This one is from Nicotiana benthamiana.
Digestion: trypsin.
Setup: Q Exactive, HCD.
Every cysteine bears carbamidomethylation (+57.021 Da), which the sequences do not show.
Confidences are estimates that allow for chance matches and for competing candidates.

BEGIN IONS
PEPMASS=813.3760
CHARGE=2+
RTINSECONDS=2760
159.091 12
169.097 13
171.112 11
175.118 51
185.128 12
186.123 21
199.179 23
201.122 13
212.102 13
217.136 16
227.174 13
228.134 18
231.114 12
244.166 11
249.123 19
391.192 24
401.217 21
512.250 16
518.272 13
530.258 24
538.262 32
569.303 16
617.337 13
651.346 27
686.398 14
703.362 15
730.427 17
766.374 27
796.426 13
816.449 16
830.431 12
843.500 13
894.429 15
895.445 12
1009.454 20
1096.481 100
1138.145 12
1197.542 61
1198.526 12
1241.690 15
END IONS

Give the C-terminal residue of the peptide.
Arginine (R).

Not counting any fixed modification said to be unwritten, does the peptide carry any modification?
Yes, as follows: cyclisation to pyroglutamate on the N-terminus.

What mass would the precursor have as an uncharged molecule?
Multiplying (m/z − 1.00728) by 2 gives a neutral mass of 1624.737 Da.

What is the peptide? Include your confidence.
[Gln->pyro-Glu]-QGLFTSDQDLFTDR
How sure: 99%

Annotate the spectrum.
ion	m/z
y9	1096.481
y10	1197.542
y1	175.118
y4	538.262
y6	766.374
y5	651.346
y3	391.192
b5	530.258
y8	1009.454
internal FT	249.123
b5-H2O	512.250
y7	894.429
internal FT-H2O	231.114
internal GL	171.112

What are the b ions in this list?
b5.

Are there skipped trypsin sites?
Zero.

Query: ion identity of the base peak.
m/z 1096.481: y9, the last 9 residues (SDQDLFTDR), charge 1+.

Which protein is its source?
Peroxidase (LOC104240419, A0A1U7XRM6, Nicotiana sylvestris), residues 269 to 282 (other genes whose proteins hold it: 3).